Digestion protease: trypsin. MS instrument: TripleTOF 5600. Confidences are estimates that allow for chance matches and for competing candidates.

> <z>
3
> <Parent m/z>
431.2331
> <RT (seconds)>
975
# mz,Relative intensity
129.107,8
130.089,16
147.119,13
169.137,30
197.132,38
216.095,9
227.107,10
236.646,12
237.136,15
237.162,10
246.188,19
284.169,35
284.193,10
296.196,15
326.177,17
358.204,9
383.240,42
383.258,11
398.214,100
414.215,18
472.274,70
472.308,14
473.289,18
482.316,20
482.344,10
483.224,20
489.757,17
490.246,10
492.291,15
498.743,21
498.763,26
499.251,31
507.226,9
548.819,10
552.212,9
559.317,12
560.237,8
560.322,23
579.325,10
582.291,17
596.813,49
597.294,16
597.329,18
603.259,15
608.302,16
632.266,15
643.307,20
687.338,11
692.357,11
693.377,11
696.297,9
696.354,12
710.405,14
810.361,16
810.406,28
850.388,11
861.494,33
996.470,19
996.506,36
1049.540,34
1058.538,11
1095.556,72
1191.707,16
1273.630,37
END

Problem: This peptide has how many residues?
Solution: Peptide length = 13 residues.

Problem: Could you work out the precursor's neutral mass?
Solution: Multiplying (m/z − 1.00728) by 3 gives a neutral mass of 1290.677 Da.

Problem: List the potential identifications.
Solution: VPVGGGDNNVVHK
Confidence: 0.99

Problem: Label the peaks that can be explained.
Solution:
y12³⁺	398.21
y11	1095.56
y12²⁺	596.81
y3	383.24
b2	197.13
y2	284.17
a2	169.14
y10²⁺	498.74
int PVGGGD	483.22
y4	482.32
y10	996.47
y10-H2O²⁺	489.76
b7	582.29
b9	810.36
y1-NH3	130.09
b3	296.20
y6	710.41
y1	147.12
b8	696.35
y6-NH3	693.38
y10-NH3²⁺	490.25
y5-NH3	579.33